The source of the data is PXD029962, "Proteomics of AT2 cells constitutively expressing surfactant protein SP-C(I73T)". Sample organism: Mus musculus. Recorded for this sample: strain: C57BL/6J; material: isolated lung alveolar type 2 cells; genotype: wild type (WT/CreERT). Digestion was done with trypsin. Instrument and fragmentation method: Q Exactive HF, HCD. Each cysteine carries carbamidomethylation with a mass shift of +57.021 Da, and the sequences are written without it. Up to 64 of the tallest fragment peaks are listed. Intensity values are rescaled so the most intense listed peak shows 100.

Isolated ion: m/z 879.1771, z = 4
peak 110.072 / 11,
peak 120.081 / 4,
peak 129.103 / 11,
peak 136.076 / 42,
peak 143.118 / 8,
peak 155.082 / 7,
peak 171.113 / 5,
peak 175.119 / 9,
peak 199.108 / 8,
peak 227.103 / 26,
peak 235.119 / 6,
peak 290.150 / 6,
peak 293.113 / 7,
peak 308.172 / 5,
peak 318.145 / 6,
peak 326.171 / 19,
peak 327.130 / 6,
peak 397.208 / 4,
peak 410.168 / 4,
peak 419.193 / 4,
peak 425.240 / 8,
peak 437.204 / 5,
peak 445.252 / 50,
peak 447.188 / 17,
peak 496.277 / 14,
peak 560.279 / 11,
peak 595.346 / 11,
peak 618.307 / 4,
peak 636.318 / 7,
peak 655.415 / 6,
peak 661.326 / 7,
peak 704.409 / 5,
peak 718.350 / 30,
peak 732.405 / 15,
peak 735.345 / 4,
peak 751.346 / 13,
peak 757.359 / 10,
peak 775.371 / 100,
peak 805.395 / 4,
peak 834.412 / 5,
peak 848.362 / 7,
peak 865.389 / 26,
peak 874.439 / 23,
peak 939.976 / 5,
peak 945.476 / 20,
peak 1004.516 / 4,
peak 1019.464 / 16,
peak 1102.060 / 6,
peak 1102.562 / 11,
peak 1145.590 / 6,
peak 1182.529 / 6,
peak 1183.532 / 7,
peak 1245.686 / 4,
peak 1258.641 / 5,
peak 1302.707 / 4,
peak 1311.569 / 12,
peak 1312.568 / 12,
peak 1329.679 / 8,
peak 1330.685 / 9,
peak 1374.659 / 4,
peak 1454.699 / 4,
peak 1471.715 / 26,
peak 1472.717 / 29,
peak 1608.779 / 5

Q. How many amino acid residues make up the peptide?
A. 34 residues long.

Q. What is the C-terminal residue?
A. It is arginine (R).

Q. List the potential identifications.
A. KCFSIDNPGYEPEVVAVHPGGDTVAVGGTDGNVR
Probability: 99%
Could also be: none found

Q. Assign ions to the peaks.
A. y1 175.119, y4 445.252, y5 560.279, y6 661.326, y7 718.350, y8 775.371, y9 874.439, y10 945.476, y12 1145.590, y15 1374.659, y16 1471.715, y17 1608.779, y23++ 1102.060, b5 636.318, b6 751.346, b7 865.389, b9 1019.464, b10 1182.529, b11 1311.569, y8-H2O 757.359, y16-NH3 1454.699, b5-H2O 618.307, b7-NH3 848.362, internal VA-CO 143.118, internal PG 155.082, internal VA 171.113, internal EP-CO 199.108, internal EP 227.103, internal HP 235.119, internal YE 293.113, internal AVH 308.172, internal PGY 318.145, internal PEV 326.171, internal DNP 327.130, internal PEVV 425.240, internal PGYE 447.188, internal PEVVA 496.277, internal PEVVAV 595.346, imm H 110.072, imm F 120.081, imm Y 136.076, y23++ isotope 1102.562, b10 isotope 1183.532, b11 isotope 1312.568, y16 isotope 1472.717

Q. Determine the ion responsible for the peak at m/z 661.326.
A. Identity of m/z 661.326: y6 - the last 6 residues (TDGNVR), charge 1+.